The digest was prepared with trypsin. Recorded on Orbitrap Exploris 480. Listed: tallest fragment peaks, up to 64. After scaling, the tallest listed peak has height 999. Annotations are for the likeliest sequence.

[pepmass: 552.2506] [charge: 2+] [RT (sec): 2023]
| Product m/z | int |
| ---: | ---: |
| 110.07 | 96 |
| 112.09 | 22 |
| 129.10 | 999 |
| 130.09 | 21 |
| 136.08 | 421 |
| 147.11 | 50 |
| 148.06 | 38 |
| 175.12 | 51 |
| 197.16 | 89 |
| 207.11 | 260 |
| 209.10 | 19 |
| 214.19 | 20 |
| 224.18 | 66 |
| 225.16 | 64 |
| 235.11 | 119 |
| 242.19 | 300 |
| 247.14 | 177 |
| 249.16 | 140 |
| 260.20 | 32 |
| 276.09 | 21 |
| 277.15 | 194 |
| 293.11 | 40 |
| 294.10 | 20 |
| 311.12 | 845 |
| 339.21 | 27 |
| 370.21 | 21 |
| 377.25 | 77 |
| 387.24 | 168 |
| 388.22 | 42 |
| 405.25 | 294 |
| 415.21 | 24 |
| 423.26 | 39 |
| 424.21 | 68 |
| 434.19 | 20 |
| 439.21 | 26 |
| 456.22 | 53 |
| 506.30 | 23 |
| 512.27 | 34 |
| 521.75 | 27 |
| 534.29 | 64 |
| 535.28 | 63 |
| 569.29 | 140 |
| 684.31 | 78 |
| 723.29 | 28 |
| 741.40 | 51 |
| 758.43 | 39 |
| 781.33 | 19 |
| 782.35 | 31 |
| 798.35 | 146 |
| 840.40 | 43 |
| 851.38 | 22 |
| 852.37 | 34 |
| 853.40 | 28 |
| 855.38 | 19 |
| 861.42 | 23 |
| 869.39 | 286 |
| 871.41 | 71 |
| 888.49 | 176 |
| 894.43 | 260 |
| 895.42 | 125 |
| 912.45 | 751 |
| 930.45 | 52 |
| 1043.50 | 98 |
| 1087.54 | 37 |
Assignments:
129.10 → y1-H2O
136.08 → immonium Y
869.39 → y8
207.11 → a2
798.35 → y7
569.29 → y5
235.11 → b2
110.07 → immonium H
684.31 → y6
147.11 → y1
852.37 → y8-NH3
512.27 → y4
415.21 → y3
851.38 → y8-H2O
130.09 → y1-NH3
781.33 → y7-NH3
Ranked matches: {"AYANDGPHMK": 0.99}
Modifications: none
Share of listed intensity explained: 36%
Bond coverage: 7 of 9
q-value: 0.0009
Specificity: one end was not made by the enzyme
Order taken from the database: A1-Y2, H8-M9